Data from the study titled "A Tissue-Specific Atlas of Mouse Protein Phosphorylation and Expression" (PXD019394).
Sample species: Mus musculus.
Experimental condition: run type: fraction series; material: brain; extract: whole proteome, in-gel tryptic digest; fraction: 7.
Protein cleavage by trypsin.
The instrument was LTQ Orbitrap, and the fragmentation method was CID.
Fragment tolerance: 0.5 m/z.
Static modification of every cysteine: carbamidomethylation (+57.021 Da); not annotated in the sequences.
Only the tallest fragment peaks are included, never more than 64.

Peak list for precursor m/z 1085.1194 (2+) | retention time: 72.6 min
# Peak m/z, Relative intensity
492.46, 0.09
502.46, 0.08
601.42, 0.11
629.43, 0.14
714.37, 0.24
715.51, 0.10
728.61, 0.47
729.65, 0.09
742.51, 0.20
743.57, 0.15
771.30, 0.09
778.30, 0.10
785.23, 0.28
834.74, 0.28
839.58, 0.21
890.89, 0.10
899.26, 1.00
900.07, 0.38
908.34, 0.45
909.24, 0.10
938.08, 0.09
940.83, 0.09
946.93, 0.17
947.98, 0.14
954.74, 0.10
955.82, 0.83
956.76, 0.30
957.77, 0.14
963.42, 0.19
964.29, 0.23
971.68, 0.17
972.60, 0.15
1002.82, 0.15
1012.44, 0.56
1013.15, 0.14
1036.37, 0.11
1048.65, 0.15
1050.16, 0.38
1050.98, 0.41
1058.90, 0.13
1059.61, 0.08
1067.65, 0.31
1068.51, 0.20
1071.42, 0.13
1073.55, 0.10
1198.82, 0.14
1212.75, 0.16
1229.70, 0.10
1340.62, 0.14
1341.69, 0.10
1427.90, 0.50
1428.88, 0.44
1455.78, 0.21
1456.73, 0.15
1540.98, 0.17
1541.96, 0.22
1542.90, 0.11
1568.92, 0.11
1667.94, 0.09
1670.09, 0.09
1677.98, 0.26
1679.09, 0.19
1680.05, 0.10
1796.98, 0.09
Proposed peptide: LLQHHITQQLQDIVEILK [very strong]
Mass error: -3.5 ppm
Matched intensity: 53%
Backbone bonds with an ion: 12 of 17
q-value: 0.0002
Residues the ladder does not order: L1-Q3, T7-Q8, Q9-L10, Q11-D12
Assignments: 492.46 = b4; 502.46 = y4; 601.42 = y5; 629.43 = b5; 728.61 = b12 2+; 742.51 = b6; 834.74 = b14 2+; 839.58 = y14 2+; 899.26 = b15 2+ or y15-H2O 2+; 908.34 = y15 2+; 955.82 = b16 2+; 971.68 = b8; 1012.44 = b17 2+; 1198.82 = y10; 1212.75 = b10; 1427.90 = y12; 1428.88 = y12 isotope; 1455.78 = b12; 1456.73 = b12 isotope; 1540.98 = y13; 1568.92 = b13; 1667.94 = b14; 1677.98 = y14; 1679.09 = y14 isotope; 1796.98 = b15